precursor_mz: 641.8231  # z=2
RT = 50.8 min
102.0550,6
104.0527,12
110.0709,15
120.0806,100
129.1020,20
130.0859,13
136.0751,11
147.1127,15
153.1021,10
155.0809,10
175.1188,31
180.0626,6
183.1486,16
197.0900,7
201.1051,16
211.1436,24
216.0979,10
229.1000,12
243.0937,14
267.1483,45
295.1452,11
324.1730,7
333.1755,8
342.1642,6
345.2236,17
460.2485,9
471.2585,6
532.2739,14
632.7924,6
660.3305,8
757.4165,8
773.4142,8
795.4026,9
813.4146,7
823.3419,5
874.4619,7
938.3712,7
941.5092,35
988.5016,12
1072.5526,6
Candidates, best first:
* FFNTLQAQGEK - 0.99
Modified residues: none | Chemical formula: C58H87N15O18 | Calculated mass: 1281.6354 Da | Share of listed intensity explained: 47% | Bond coverage: 7 of 10 | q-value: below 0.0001
Marked peaks: y_1 = 147.1127, y_3 = 333.1755, y_5 = 532.2739, y_6 = 660.3305, y_7 = 773.4142, y_8 = 874.4619, y_9 = 988.5016, b_2 = 295.1452, y_1-H2O = 129.1020, y_1-NH3 = 130.0859, a_2 = 267.1483, int(NT) = 216.0979, immonium E = 102.0550, immonium F = 120.0806

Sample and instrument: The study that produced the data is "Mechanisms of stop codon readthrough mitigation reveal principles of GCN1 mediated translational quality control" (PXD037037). Species listed for the study: Caenorhabditis elegans and Homo sapiens. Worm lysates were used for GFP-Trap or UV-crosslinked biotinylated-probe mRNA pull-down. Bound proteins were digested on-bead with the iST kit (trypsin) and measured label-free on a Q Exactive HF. Digestion was done with trypsin. How were the spectra acquired? On Q Exactive HF, using HCD.